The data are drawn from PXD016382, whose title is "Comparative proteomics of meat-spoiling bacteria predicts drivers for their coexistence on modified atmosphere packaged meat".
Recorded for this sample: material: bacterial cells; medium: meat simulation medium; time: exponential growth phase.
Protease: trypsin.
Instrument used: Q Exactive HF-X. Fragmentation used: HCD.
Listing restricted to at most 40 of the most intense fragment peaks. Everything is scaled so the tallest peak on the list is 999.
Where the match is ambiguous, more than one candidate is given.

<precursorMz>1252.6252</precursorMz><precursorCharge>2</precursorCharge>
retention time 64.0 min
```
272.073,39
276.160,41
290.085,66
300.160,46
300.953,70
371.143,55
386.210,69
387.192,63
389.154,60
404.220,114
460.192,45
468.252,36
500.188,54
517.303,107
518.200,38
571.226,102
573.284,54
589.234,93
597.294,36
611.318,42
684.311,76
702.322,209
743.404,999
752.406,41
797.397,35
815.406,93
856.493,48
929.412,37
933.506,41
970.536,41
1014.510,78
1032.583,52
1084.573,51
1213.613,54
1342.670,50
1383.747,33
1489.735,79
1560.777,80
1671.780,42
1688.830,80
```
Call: EC(cam)VEALIQAFEENDIPEIQEK (confidence 90%)
Mods: carbamidomethylation on C2
Elemental formula: C108H170N26O40S
Theoretical neutral mass: 2503.1788 Da
Intensity explained: 75%
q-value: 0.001
From protein: phosphomevalonate kinase (RAK27_09905, A0AAW9K455)
Taxon: Carnobacterium maltaromaticum
Stretches of unproven order: E1-C2, Q8-A9, F10-D14, P16-E17, E20-K21
Assignments:
743.404  y6
702.322  b6
404.220  y3
517.303  y4
571.226  b5-H2O
589.234  b5
815.406  b7
1014.510  b9
684.311  b6-H2O
386.210  y3-H2O
290.085  b2
387.192  y3-NH3
389.154  b3
371.143  b3-H2O
500.188  b4-H2O
856.493  y7
300.160  internal-VEA
460.192  internal-C(cam)VEA
276.160  y2
272.073  b2-H2O
518.200  b4
597.294  internal-PEIQE
468.252  internal-PEIQ
797.397  b7-H2O